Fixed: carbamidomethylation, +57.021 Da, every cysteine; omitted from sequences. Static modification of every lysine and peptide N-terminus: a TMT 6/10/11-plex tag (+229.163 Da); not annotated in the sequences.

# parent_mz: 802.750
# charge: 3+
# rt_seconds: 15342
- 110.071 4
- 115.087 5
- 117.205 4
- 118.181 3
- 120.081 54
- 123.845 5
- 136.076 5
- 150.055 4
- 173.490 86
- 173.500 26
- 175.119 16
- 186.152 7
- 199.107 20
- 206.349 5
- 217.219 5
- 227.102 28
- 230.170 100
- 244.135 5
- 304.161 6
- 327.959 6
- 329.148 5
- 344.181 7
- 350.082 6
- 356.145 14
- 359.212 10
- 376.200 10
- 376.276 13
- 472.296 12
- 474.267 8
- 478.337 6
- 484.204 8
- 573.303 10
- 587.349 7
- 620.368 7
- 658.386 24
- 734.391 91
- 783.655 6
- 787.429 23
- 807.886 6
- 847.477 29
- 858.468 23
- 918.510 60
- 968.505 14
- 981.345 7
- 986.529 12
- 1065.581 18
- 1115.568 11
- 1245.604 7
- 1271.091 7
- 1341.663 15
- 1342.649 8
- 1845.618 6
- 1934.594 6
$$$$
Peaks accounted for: 120.081 -> immonium F | 175.119 -> y1 | 199.107 -> internal PE-CO | 227.102 -> internal PE | 230.170 -> intact tag | 304.161 -> y2 | 356.145 -> internal PEE | 359.212 -> b1 | 472.296 -> b2 | 474.267 -> y4 | 484.204 -> internal PEEQ | 587.349 -> y5 | 658.386 -> y6 | 734.391 -> b4 | 787.429 -> y7 | 847.477 -> b5 | 858.468 -> y8 | 918.510 -> b6 | 986.529 -> y9 | 1065.581 -> b7 | 1115.568 -> y10 | 1341.663 -> y12
Candidates, best first:
#1 EIFDIAFPEEQAEALAVER (0.99)
Mods: only the fixed ones
Formula: C106[13C]4H169N24[15N]O35
Cleavages seen: 15 of 18
Source protein: Lon protease homolog, mitochondrial (LONP1, A0A8D1J7Z7)
Taxon: Sus scrofa
Neutral mass: 2405.228 Da

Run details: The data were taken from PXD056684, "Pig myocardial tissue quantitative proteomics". The sample was prepared from Sus scrofa domesticus. Proteins were proteolysed with trypsin. MS instrument: Orbitrap Fusion | fragmentation: HCD.